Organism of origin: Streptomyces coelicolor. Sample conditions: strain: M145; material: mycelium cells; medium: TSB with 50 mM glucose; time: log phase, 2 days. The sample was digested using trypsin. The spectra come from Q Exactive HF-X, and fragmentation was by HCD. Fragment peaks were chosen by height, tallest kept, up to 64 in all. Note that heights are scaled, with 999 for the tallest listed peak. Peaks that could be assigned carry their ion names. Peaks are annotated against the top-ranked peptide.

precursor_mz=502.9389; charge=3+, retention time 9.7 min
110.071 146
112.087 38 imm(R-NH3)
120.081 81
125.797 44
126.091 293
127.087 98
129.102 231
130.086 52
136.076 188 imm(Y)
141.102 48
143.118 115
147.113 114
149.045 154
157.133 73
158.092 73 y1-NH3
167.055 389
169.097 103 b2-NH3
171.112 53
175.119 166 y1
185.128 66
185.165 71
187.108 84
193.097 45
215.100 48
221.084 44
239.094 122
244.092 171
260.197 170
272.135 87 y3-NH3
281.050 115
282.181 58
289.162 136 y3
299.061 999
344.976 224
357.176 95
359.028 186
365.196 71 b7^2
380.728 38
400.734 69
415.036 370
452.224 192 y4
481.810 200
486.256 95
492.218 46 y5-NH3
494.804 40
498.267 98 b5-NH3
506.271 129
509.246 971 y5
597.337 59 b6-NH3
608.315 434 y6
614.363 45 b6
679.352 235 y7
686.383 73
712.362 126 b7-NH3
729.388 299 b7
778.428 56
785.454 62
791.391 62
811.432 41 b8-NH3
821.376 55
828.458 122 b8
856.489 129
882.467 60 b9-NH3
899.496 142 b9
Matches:
1) KGGTK(carb)VDVAVGYGGR (fairly high, 90%)
Modified residues: carbamylation on K5
Calculated monoisotopic mass: 1505.7950 Da
Protein's organism: Streptomyces coelicolor
Precursor neutral mass: 1505.795 Da